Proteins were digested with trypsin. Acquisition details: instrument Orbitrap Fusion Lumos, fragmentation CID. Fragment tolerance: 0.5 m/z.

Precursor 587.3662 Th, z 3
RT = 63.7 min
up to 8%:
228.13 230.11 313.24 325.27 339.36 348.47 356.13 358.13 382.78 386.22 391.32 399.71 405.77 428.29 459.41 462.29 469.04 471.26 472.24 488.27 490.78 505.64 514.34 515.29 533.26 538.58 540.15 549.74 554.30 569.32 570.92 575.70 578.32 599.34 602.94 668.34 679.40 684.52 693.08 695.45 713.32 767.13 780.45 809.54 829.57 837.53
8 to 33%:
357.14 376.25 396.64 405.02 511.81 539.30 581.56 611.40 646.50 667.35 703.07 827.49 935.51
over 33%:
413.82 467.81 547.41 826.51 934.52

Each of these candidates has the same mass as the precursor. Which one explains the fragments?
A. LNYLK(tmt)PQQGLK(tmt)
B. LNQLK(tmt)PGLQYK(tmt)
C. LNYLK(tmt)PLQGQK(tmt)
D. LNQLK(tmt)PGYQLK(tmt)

Answer: B

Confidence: firm, 99%
Peak identities: b2 = 228.13 | b3 = 356.13 | y1 = 376.25 | b5-H2O++ = 405.02 | b5++ = 413.82 | b6++ = 462.29 | y6++ = 467.81 | b7++ = 490.78 | y9+++ = 511.81 | y2 = 539.30 | y2 iso1 = 540.15 | b8++ = 547.41 | precursor-H2O+++ = 581.56 | b9++ = 611.40 | y7++ = 646.50 | y3 = 667.35 | y3 iso1 = 668.34 | y8++ = 703.07 | y9++ = 767.13 | y4 = 780.45 | b5 = 826.51 | b5 iso1 = 827.49 | y5 = 837.53 | y6 = 934.52 | y6 iso1 = 935.51